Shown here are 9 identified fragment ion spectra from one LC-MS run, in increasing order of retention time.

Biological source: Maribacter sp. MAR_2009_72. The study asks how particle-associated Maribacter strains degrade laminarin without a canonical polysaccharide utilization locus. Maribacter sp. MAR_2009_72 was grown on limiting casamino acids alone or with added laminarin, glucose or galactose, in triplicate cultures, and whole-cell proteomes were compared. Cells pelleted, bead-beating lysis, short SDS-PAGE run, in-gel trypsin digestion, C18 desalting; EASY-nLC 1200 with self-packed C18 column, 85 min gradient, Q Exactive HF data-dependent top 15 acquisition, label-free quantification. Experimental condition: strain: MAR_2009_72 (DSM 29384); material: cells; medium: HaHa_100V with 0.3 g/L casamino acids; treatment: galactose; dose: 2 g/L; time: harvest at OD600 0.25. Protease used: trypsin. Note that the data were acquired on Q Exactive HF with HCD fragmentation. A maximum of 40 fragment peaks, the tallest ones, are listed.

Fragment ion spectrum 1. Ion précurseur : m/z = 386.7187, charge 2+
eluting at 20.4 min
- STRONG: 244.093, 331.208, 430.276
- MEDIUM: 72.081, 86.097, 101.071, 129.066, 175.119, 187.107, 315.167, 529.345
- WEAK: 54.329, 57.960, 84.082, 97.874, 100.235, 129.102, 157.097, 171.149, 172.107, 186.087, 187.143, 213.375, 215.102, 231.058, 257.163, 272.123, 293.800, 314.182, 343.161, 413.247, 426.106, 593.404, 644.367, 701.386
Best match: AGDVVGVR
Estimated probability: 99%
Formula: C32H57N11O11
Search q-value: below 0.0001
Order not fixed by the main ion series: G6-V7
Labelled peaks:
  430.276 y4
  244.093 b3
  331.208 y3
  129.066 b2
  72.081 imm. V
  315.167 a4
  187.107 int DV-CO
  529.345 y5
  101.071 a2
  175.119 y1
  314.182 y3-NH3
  343.161 b4
  413.247 y4-NH3
  644.367 y6
  129.102 int VG-CO
  701.386 y7
  215.102 int DV
  272.123 int GDV
  157.097 int VG
  257.163 y2-NH3

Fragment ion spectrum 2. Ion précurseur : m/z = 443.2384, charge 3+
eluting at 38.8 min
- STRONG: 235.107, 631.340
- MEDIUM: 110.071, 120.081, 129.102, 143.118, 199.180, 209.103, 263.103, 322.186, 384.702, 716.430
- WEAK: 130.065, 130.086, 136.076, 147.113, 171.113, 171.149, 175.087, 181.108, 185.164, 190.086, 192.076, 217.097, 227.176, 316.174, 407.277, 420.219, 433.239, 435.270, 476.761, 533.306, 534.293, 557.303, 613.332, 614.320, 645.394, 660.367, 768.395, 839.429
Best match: DFILAHPTANTK
Estimated probability: 99%
Formula: C60H94N16O18
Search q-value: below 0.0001
Order not fixed by the main ion series: D1-F2, A9-T11
Labelled peaks:
  235.107 a2
  631.340 y6
  110.071 imm. H
  120.081 imm. F
  209.103 int AH
  384.702 y7^2
  263.103 b2
  199.180 int IL-CO
  129.102 y1-H2O
  322.186 int LAH
  476.761 y9^2
  227.176 int IL
  533.306 y10^2
  181.108 int AH-CO
  147.113 y1
  839.429 y8
  420.219 y8^2
  613.332 y6-H2O
  435.270 int ILAH
  130.086 y1-NH3
  534.293 y5
  433.239 y4
  316.174 y6^2
  768.395 y7
  614.320 y6-NH3

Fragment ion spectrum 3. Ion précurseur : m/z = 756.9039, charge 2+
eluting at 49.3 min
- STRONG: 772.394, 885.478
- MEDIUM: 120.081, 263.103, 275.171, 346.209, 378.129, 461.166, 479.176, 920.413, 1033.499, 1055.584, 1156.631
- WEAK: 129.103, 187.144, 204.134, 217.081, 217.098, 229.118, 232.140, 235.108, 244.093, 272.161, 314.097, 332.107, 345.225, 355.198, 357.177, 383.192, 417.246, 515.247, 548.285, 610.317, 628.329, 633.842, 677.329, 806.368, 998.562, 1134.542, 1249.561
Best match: LDQTGILPNSEIGR
Estimated probability: 99%
Formula: C64H109N19O23
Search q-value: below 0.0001
Order not fixed by the main ion series: L1-D2, P8-E11, G13-R14
Labelled peaks:
  772.394 y7
  885.478 y8
  1055.584 y10
  1156.631 y11
  998.562 y9
  357.177 b3
  628.329 b6
  515.247 b5
  217.081 int SE
  610.317 b6-H2O
  244.093 int DQ
  272.161 int TGI
  229.118 b2
  633.842 y12-H2O^2
  345.225 y3
  232.140 y2
Likely also present: FDDTINEEMAAAGK [z=2] - y2 204.134, b2 263.103, y3 275.171, y4 346.209, b3 378.129, y5 417.246, b4 479.176, y6 548.285, y7 677.329, y8 806.368, y9 920.413, y10 1033.499, y11 1134.542

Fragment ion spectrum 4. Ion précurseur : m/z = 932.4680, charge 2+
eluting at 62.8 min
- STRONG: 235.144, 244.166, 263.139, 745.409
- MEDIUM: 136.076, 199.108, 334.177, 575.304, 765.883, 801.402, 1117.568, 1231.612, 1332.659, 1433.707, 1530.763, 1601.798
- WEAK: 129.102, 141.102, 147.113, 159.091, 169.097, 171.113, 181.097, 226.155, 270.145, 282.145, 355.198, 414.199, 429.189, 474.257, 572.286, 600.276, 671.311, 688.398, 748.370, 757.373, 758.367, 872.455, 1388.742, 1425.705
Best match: YVAPTTNWWGITTEPK
Estimated probability: 99%
Formula: C88H126N20O25
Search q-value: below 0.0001
Order not fixed by the main ion series: Y1-V2, G10-I11, T13-E14
Labelled peaks:
  235.144 a2
  263.139 b2
  244.166 y2
  745.409 y7
  1530.763 y13
  136.076 imm. Y
  765.883 y13^2
  575.304 y5
  1117.568 y9
  1332.659 y11
  1231.612 y10
  801.402 y14^2
  1433.707 y12
  334.177 b3
  1601.798 y14
  199.108 int PT
  355.198 y3-H2O
  600.276 int PTTNW
  129.102 y1-H2O
  171.113 int VA
  757.373 y13-NH3^2
  226.155 y2-H2O
  414.199 int PTTN
  474.257 y4
  147.113 y1
  169.097 int AP
  181.097 int PT-H2O
  141.102 int AP-CO
  270.145 int APT
  159.091 imm. W

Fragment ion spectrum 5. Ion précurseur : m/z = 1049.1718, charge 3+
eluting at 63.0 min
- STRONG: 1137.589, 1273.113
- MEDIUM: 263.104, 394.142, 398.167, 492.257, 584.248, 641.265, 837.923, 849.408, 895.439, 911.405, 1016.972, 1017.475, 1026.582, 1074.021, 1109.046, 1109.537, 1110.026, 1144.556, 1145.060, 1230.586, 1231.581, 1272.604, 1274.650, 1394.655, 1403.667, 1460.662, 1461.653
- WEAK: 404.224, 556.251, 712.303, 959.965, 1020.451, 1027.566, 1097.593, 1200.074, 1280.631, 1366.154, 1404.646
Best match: EGTAGWGAQAAIDENGTLEHPYSTTAIAGTR
Estimated probability: 90%
Formula: C134H205N39O49
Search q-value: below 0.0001
Order not fixed by the main ion series: E1-W6, G7-Q9, A11-I12, D13-N15, G16-L18, P21-I27, A28-R31
Labelled peaks:
  1137.589 y11
  1145.060 y22^2+i
  398.167 b5-H2O
  641.265 b7-H2O
  1274.650 y12
  584.248 b6-H2O
  911.405 b10-H2O
  1144.556 y22^2
  1272.604 y25^2
  837.923 y16^2
  1403.667 y13
  1109.046 y21^2
  1016.972 y19^2
  712.303 b8-H2O
  1200.074 y23-NH3^2
  404.224 y4

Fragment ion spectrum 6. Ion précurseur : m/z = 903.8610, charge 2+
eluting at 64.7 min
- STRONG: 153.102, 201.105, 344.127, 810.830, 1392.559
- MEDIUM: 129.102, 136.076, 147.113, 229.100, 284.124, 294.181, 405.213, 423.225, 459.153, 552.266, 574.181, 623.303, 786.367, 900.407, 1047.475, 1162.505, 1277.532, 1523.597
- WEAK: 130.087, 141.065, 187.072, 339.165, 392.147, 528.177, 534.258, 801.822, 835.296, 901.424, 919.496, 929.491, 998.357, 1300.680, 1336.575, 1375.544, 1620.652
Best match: ADPMDDDFNYAEEFK
Estimated probability: 99%
Formula: C79H107N17O30S
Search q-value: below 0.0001
Order not fixed by the main ion series: A1-D2
Labelled peaks:
  1392.559 y11
  810.830 y13^2
  201.105 int PM-CO
  344.127 int DPM
  1523.597 y12
  623.303 y5
  294.181 y2
  1047.475 y8
  1277.532 y10
  574.181 int PMDDD
  229.100 int PM
  459.153 int DPMD
  900.407 y7
  1162.505 y9
  129.102 y1-H2O
  552.266 y4
  786.367 y6
  405.213 y3-H2O
  147.113 y1
  284.124 b3
  423.225 y3
  136.076 imm. Y
  130.087 y1-NH3
  187.072 b2
  801.822 y13-H2O^2
  534.258 y4-H2O
  1375.544 y11-NH3
  1620.652 y13

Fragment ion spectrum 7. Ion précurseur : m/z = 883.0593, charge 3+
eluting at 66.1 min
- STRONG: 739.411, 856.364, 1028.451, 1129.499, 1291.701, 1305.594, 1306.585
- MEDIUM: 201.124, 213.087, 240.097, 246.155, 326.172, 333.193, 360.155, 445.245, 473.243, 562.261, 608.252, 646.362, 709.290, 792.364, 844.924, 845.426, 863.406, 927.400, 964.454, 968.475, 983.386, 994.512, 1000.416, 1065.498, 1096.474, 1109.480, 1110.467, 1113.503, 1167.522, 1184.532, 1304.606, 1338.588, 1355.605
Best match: QLMDHPDYLAGNYTTAFM[Oxidation]NDWK
Estimated probability: 99%
Formula: C118H167N29O37S2
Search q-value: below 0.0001
Order not fixed by the main ion series: Q1-Y8, G11-N12, N19-D20, W21-K22
Labelled peaks:
  1028.451 y8
  856.364 y6
  1129.499 y9
  927.400 y7
  360.155 int LMD
  333.193 y2
  1096.474 b9-NH3
  1065.498 y9-CH4SO
  1167.522 b10-NH3
  1338.588 b12-NH3
  983.386 b8-NH3
  1113.503 b9
  792.364 y6-CH4SO
  964.454 y8-CH4SO
  709.290 y5
  213.087 int PD
  1184.532 b10
  863.406 y7-CH4SO
  562.261 y4
  1355.605 b12
  608.252 b5-NH3
  1000.416 b8

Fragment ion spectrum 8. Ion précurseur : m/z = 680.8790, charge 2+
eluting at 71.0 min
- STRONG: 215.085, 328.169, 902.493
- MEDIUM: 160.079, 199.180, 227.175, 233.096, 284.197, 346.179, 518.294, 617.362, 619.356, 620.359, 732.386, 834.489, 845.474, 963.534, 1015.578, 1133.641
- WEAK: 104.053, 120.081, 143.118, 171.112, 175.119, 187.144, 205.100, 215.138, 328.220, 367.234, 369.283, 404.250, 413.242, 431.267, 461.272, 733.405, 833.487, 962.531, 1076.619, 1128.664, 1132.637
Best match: MTLLGIDVGGSGIK
Estimated probability: 99%
Formula: C59H105N15O19S
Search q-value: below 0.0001
Order not fixed by the main ion series: M1-T2, S11-K14
Labelled peaks:
  902.493 y10
  328.169 b3-H2O
  215.085 b2-H2O
  199.180 int LL-CO
  1015.578 y11
  732.386 y8
  284.197 int LLG
  233.096 b2
  346.179 b3
  518.294 y6
  617.362 y7
  227.175 int LL
  845.474 y9
  205.100 a2
  1128.664 y12
  104.053 imm. M
  215.138 int TL
  461.272 y5
  143.118 int LG-CO
  171.112 int LG
  187.144 int TL-CO
  404.250 y4

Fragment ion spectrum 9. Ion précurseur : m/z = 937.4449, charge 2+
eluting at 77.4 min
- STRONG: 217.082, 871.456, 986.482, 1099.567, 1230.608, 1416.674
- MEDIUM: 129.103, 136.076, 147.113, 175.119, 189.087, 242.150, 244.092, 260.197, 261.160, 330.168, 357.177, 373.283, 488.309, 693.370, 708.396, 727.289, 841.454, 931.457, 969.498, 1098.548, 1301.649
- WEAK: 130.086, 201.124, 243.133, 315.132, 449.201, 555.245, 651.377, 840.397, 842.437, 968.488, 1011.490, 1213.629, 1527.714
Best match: SELQDAMLDYGYDIIK
Estimated probability: 99%
Formula: C83H128N18O29S
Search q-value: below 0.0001
Order not fixed by the main ion series: S1-E2
Labelled peaks:
  217.082 b2
  1099.567 y9
  986.482 y8
  1230.608 y10
  1416.674 y12
  871.456 y7
  1301.649 y11
  708.396 y6
  136.076 imm. Y
  242.150 int LQ
  129.103 y1-H2O
  189.087 a2
  330.168 b3
  357.177 int LQD
  260.197 y2
  147.113 y1
  244.092 int QD
  488.309 y4
  373.283 y3
  315.132 int QDA
  1527.714 y13-NH3
  449.201 int LDYG
  651.377 y5
  130.086 y1-NH3
  555.245 b5-H2O
  243.133 int EL